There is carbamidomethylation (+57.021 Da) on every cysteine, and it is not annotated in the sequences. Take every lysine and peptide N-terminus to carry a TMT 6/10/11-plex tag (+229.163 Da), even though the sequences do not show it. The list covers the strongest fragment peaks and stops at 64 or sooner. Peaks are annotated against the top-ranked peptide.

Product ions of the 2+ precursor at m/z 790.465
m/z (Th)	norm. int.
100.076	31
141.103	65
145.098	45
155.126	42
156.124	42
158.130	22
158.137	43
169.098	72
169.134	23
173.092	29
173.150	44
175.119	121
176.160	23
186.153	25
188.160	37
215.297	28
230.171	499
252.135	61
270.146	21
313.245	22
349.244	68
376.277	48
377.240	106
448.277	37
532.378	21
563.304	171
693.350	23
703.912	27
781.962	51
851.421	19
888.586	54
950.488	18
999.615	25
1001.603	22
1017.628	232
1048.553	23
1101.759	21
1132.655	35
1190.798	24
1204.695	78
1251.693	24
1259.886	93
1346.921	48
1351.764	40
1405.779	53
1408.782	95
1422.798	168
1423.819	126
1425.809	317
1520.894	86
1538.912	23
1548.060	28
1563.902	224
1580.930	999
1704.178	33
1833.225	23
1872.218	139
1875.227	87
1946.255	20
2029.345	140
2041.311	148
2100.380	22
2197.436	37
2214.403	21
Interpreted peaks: [(175.119, "y1"), (532.378, "y2"), (888.586, "y6"), (1017.628, "y7"), (1132.655, "y8"), (377.240, "b1"), (448.277, "b2"), (563.304, "b3"), (1048.553, "b8"), (999.615, "y7-H2O"), (349.244, "a1"), (230.171, "tag ion")]
Candidate: FADEGTVVKR (0.99)
Monoisotopic mass: 1578.9135 Da
Taxon: Homo sapiens
Measured neutral mass: 1578.915 Da

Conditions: The sample was prepared from Homo sapiens. Experimental condition: strain: iPSC line with NKX2-1 GFP and SFTPC tdTomato reporters; material: iPSC-derived alveolar epithelial type 2 cells; genotype: doxycycline-inducible KRAS G12D in AAVS1; extract: whole proteome; tmt mix: doxycycline vs vehicle. The enzyme used for digestion was trypsin. Instrument for these spectra: Q Exactive HF-X. The software merged each recognised isotope cluster into one peak at charge 1.